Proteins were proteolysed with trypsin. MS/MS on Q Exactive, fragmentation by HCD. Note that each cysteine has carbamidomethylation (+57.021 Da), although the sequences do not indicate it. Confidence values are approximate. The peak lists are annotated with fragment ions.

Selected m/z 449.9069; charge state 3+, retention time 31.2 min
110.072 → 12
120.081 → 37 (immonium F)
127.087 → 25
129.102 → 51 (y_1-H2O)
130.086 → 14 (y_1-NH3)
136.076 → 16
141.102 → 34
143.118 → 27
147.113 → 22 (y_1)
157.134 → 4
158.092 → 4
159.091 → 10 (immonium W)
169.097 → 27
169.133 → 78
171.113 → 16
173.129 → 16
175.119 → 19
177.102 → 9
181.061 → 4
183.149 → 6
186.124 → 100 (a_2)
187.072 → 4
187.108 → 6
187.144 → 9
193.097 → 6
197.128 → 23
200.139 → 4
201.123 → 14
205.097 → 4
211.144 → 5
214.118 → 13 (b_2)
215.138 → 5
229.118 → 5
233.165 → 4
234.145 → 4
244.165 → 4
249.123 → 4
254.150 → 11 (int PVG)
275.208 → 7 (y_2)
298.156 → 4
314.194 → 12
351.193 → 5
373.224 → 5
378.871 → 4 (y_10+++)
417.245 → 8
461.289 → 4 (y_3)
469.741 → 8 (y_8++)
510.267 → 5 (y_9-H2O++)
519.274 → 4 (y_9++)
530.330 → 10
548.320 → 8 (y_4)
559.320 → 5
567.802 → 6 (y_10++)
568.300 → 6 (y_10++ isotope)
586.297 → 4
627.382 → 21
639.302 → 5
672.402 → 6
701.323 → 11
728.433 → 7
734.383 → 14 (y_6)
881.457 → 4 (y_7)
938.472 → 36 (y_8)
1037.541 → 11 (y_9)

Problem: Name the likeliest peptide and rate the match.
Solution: NVPVGFGESWKK (high)